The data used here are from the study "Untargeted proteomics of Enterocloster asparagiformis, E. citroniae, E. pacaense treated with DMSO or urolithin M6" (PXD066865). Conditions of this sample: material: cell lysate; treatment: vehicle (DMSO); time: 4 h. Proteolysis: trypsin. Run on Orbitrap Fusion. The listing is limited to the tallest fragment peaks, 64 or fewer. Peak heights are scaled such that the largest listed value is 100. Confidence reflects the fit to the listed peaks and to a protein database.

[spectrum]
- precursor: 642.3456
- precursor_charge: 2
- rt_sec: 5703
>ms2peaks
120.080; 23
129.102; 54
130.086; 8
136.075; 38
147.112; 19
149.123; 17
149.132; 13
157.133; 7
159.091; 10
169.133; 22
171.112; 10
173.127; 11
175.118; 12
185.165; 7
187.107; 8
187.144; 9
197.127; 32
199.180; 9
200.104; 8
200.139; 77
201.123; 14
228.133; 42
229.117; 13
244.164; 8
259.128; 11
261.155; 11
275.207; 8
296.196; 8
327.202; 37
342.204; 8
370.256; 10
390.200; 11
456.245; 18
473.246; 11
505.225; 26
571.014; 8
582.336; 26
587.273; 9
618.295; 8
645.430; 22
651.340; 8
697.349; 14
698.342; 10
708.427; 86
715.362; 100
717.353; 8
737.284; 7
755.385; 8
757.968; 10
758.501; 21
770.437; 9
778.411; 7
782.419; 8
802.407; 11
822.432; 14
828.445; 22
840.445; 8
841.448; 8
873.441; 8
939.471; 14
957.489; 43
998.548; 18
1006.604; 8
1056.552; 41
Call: NLVEIPIDENK
Certainty: 0.99
Mods: none
Molecular formula: C56H94N14O20
Theoretical neutral mass: 1282.6769 Da
Mass error: -0.2 ppm
Matched intensity: 48%
Bonds covered: 8 of 10
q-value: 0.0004
Protein's organism: [Clostridium] asparagiforme
Measured neutral mass: 1282.677 Da
Labelled peaks: 129.102 (y1-18), 130.086 (y1-17), 147.112 (y1), 200.139 (a2), 201.123 (internal VE-28), 228.133 (b2), 229.117 (internal VE), 261.155 (y2), 327.202 (b3), 342.204 (internal LVE), 390.200 (y3), 456.245 (b4), 505.225 (y4), 697.349 (y6-18), 715.362 (y6), 828.445 (y7), 939.471 (y8-18), 957.489 (y8), 1056.552 (y9)